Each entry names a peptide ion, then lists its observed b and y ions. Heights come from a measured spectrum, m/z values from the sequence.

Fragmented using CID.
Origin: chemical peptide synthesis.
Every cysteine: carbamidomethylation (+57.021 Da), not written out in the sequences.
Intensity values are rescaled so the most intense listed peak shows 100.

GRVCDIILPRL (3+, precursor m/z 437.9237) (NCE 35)
BEGIN PEAKS
132.1019;0.9 (y1)
157.1028;0.3 (b3^2+)
193.1315;2.0 (y3^2+)
214.1299;0.3 (b2)
237.1181;0.1 (b4^2+)
249.6736;11.5 (y4^2+)
288.2030;0.5 (y2)
294.6316;2.3 (b5^2+)
306.2156;32.1 (y5^2+)
313.1983;0.3 (b3)
351.1736;74.8 (b6^2+)
362.7576;3.6 (y6^2+)
385.2558;70.1 (y3)
407.7156;89.0 (b7^2+)
420.2711;10.6 (y7^2+)
464.2577;100.0 (b8^2+)
473.2289;1.6 (b4)
498.3398;73.2 (y4)
500.2864;2.1 (y8^2+)
549.8206;0.4 (y9^2+)
588.2559;8.8 (b5)
590.8346;4.1 (b10^2+)
611.4239;60.5 (y5)
701.3399;36.2 (b6)
724.5080;1.1 (y6)
814.4240;13.4 (b7)
927.5081;0.7 (b8)
END PEAKS

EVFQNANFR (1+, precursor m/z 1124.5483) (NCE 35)
BEGIN PEAKS
322.1874;1.1 (y2)
376.1867;1.3 (b3)
436.2303;3.2 (y3)
504.2453;2.1 (b4)
507.2674;13.6 (y4)
618.2882;3.3 (b5)
621.3104;8.7 (y5)
689.3253;6.5 (b6)
749.3689;7.0 (y6)
803.3682;4.0 (b7)
896.4373;8.7 (y7)
950.4366;7.3 (b8)
995.5057;100.0 (y8)
END PEAKS

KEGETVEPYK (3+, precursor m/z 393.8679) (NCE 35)
BEGIN PEAKS
147.1128;8.7 (y1)
158.0868;1.3 (b3^2+)
204.1181;10.3 (y3^2+)
222.6081;1.6 (b4^2+)
258.1448;3.9 (b2)
268.6394;11.0 (y4^2+)
273.1319;6.0 (b5^2+)
310.1761;5.4 (y2)
315.1663;1.7 (b3)
318.1736;17.0 (y5^2+)
322.6661;54.7 (b6^2+)
368.6974;14.3 (y6^2+)
387.1874;30.8 (b7^2+)
407.2289;65.3 (y3)
433.2187;5.0 (y7^2+)
444.2089;22.7 (b4)
461.7295;3.7 (y8^2+)
517.2455;11.3 (b9^2+)
526.2507;7.2 (y9^2+)
536.2715;100.0 (y4)
545.2566;30.4 (b5)
635.3399;7.1 (y5)
644.3250;15.2 (b6)
736.3876;1.2 (y6)
773.3676;3.0 (b7)
END PEAKS